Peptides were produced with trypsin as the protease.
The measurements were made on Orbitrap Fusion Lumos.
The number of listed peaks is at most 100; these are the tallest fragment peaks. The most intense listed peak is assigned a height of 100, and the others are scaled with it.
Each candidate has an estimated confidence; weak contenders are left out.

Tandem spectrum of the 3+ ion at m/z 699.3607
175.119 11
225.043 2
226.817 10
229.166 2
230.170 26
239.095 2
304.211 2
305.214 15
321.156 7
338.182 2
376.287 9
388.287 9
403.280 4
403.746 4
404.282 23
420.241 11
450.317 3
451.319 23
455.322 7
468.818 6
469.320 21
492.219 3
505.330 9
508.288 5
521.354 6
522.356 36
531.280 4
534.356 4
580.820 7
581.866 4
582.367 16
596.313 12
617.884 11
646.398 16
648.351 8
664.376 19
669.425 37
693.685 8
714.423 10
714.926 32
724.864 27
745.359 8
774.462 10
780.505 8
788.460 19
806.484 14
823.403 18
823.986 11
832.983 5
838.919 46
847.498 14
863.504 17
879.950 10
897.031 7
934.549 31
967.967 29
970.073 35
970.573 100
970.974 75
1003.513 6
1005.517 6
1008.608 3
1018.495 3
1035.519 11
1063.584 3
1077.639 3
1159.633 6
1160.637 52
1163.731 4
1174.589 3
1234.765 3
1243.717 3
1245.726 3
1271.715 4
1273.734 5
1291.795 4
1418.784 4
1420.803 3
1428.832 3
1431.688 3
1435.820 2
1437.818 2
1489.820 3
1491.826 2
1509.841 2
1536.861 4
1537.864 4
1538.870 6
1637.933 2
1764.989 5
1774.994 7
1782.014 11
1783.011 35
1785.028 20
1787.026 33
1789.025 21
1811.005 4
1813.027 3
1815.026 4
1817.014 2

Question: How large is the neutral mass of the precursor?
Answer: Multiplying (m/z − 1.00728) by 3 gives a neutral mass of 2095.060 Da.

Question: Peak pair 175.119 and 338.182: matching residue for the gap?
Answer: The separation is 163.063, consistent with tyrosine (Y) at residue mass 163.063.

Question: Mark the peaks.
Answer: {"y1": 175.119, "y2": 338.182, "y4": 508.288, "y6": 664.376, "y10": 1035.519, "y11 2+": 596.313, "y14 2+": 724.864, "y16 2+": 838.919, "b1": 420.241, "b3": 648.351, "b7 2+": 531.280, "b12 2+": 745.359, "b14 2+": 823.403, "b15 2+": 879.950, "y2-NH3": 321.156, "y10-NH3": 1018.495, "y11-NH3": 1174.589, "y14-NH3": 1431.688, "p-NH3 3+": 693.685, "tag ion": 305.214}

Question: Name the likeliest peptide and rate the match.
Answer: {"[TMTpro]-DVEGAERNGAEGVGLYR": 0.99}
Another precursor seems to contribute: [TMTpro]-VTK[TMTpro]PEAGHFAK[TMTpro] (3+, m/z 699.76): y1 451.319, b2 505.330, y2 522.356, y3 669.425, y4 806.484, y5 863.504, y7 1063.584, y8 1160.637, b5 1163.731, b6 1234.765